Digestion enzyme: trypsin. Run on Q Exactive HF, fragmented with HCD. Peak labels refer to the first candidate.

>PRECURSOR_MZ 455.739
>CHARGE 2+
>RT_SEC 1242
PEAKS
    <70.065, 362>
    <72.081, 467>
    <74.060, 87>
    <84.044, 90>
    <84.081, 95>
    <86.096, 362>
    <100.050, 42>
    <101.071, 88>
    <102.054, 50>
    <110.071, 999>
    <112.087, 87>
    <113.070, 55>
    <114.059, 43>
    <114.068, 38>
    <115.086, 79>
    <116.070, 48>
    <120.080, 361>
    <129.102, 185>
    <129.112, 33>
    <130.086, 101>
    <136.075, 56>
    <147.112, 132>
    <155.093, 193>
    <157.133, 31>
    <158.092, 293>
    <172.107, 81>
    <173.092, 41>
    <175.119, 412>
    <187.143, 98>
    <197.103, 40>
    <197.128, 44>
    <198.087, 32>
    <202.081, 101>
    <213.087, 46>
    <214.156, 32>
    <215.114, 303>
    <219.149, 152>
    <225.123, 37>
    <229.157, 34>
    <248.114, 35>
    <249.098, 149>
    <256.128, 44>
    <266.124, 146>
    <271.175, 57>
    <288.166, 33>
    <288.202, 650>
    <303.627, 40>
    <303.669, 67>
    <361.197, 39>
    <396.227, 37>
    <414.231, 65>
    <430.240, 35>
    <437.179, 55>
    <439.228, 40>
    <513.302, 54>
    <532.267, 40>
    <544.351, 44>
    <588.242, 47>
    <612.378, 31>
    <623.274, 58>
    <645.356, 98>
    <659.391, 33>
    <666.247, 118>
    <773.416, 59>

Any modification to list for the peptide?
Nope.

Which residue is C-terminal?
Arginine (R).

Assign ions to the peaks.
y1+ 175.119
y2+ 288.202
y4+ 532.267
y5+ 645.356
y6+ 773.416
b2+ 266.124
b5+ 623.274
y1-NH3+ 158.092
y2-NH3+ 271.175
b2-H2O+ 248.114
b2-NH3+ 249.098
b3-H2O+ 361.197
b5-NH3++ 303.627
Imm-E-H2O 84.044
Imm-L/I 86.096
Imm-Q 101.071
Imm-E 102.054
Imm-H 110.071
Imm-R-NH3 112.087
Imm-R 129.112

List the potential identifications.
HQLEDLR
Chance of being right: 0.99
Competing matches: -

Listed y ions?
y1, y2, y4, y5 and y6.

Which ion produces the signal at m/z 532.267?
m/z 532.267: y4+, the last 4 residues (EDLR), charge 1+.